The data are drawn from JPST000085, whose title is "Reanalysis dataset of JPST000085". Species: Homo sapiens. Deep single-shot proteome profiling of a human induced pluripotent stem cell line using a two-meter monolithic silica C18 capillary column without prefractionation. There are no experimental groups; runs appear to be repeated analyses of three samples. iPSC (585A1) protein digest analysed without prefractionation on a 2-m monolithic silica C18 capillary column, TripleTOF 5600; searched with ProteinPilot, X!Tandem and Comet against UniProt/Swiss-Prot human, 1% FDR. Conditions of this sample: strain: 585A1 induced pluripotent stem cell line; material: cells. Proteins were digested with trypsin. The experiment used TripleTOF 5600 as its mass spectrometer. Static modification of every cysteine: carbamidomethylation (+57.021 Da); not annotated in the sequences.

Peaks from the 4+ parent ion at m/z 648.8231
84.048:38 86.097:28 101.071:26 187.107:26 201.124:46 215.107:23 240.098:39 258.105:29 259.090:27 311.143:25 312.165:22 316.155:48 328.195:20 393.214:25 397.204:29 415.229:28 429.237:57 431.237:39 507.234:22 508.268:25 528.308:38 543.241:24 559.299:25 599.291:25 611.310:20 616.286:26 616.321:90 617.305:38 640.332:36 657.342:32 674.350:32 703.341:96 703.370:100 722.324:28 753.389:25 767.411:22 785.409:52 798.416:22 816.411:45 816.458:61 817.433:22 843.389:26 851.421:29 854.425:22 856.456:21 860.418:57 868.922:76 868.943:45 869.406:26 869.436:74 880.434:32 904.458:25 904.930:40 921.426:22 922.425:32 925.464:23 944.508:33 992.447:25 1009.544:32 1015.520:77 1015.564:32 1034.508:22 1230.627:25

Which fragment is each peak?
703.34 = y6; 616.32 = y5; 1015.52 = y9; 868.92 = y16^2; 429.24 = b4; 860.42 = y16-17^2; 785.41 = b7; 316.16 = internal SLD; 201.12 = b2; 431.24 = y3; 528.31 = b5; 944.51 = y8; 880.43 = b17-17^2; 657.34 = b6; 86.10 = immonium L/I; 101.07 = immonium Q; 508.27 = y9^2; 559.30 = y4; 1230.63 = y11; 599.29 = y5-17; 904.46 = y17^2; 507.23 = internal PSGQH; 767.41 = b7-18; 798.42 = y7-18; 856.46 = b8

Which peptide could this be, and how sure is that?
LSLDVEQAPSGQHSQAQLSGQQQR
Confidence: 99%
Runners-up: none in contention

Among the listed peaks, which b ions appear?
b2, b4, b5, b6, b7 and b8.

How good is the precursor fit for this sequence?
Error in ppm: -2.1 (calculated m/z 648.8245).

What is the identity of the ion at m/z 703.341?
The ion observed at m/z 703.341 is y6. It represents the last 6 residues (SGQQQR), charge 1+.

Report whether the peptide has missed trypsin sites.
No.